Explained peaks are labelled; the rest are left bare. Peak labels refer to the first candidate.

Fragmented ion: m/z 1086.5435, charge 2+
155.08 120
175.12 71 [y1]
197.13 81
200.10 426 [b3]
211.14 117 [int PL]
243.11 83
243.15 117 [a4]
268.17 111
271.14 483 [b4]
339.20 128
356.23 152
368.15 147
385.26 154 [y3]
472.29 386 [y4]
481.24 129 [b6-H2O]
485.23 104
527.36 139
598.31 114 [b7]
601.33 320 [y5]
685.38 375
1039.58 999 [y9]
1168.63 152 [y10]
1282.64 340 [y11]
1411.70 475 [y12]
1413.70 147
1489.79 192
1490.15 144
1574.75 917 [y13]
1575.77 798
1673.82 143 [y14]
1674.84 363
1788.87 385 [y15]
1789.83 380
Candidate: AGAALDVYENEPLEVESPLR
Certainty: near certain
PTMs: none | Formula: C95H150N24O34 | Intensity explained: 62% | Cleavages seen: 13 of 19 | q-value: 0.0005 | Measured neutral mass: 2171.072 Da | Cleavage: one end was not made by the enzyme | Residues the ladder does not order: A1-A3, P12-V15, P18-L19

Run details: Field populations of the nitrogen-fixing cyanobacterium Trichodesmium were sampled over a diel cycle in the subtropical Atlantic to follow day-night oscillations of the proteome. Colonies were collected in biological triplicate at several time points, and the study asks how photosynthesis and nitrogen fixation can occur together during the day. Sample conditions: organism: Trichodesmium; material: colonies of mixed morphology; setting: open ocean surface, subtropical Atlantic; extract: SDS protein extract, tryptic digest. Digested with trypsin. Source instrument: Q Exactive HF.